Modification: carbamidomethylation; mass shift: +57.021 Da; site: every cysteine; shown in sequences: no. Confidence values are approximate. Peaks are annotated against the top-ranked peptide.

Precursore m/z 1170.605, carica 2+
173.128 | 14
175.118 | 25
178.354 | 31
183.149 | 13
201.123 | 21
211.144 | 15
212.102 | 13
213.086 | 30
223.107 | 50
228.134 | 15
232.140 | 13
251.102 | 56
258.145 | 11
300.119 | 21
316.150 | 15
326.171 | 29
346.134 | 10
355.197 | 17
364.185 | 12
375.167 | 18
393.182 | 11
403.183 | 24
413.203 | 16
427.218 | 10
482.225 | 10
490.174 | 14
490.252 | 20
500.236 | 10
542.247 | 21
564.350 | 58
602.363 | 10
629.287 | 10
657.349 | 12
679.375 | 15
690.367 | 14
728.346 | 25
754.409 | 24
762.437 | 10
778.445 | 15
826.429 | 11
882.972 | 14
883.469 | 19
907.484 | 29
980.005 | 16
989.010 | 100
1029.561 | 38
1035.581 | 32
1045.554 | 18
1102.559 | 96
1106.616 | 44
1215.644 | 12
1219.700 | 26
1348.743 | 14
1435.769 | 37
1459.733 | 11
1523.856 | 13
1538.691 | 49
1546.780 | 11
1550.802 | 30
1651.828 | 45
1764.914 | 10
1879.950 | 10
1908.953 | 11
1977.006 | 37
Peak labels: 175.12 is y1, 564.35 is y4, 679.38 is y5, 778.45 is y6, 907.48 is y7, 1035.58 is y8, 1106.62 is y9, 1219.70 is y10, 1348.74 is y11, 1435.77 is y12, 1550.80 is y13, 826.43 is y14++, 882.97 is y15++, 1879.95 is y16, 1977.01 is y17, 989.01 is y17++, 1045.55 is y18++, 251.10 is b2, 364.19 is b3, 980.01 is y17-H2O++, 223.11 is a2, 183.15 is internal-LP-CO, 211.14 is internal-LP, 213.09 is internal-PD, 258.15 is internal-KE, 326.17 is internal-LPD, 427.22 is internal-PDLT, 542.25 is internal-PDLTD, 883.47 is y15++ iso1
Suggested sequence: SYLPDLTDSELAKEVDYLIR (prob. 99%)
Theoretical neutral mass: 2339.1897 Da; Share of listed intensity explained: 53%; Measured neutral mass: 2339.195 Da; Peptide ends: one end was not made by the enzyme; Order taken from the database: S1-Y2, Y17-I19

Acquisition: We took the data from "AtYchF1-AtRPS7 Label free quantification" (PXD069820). Source species: Arabidopsis thaliana. Label-free proteomics of Arabidopsis seedlings overexpressing AtYchF1 or AtRPS7 in their respective knockdown mutant backgrounds. Lines expressing interaction-deficient mutant forms are included to assess the functional significance of the YchF1–RPS7 interaction, with Columbia wild type as a control. Recorded for this sample: material: whole seedlings; time: 11 days old. Digestion was done with trypsin. Measured on Orbitrap Fusion Lumos (HCD).